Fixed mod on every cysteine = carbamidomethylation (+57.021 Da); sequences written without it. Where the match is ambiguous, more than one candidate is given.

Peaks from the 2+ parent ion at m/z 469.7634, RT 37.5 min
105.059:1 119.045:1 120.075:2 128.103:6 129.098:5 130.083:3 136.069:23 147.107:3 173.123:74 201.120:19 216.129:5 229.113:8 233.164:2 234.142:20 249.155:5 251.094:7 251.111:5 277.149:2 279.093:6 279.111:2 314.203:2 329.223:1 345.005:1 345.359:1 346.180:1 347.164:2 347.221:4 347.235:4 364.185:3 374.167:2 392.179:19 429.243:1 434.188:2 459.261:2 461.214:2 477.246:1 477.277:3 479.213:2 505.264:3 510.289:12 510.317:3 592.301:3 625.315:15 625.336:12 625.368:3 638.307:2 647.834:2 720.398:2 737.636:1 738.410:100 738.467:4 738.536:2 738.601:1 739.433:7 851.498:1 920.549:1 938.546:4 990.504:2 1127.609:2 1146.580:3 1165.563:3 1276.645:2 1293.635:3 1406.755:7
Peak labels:
234.142  y2
347.235  y3
510.289  y4
625.315  y5
738.410  y6
851.498  y7
201.120  b2
314.203  b3
592.301  b5
329.223  y3-H2O
720.398  y6-H2O
364.185  internal YIS
392.179  internal LDY
479.213  internal DYIS
505.264  internal ILDY
Peptide candidates: {"SILDYISK": "99%"}
Mods: none | Molecular formula: C43H71N9O14 | Mass error: +0.2 ppm | Bond coverage: 6 of 7 | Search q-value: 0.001 | Stretches of unproven order: S7-K8

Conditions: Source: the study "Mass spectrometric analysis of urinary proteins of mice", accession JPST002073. The sample material stems from Mus musculus. Enzymatic digestion was performed using trypsin. Analysis was carried out on TripleTOF 5600.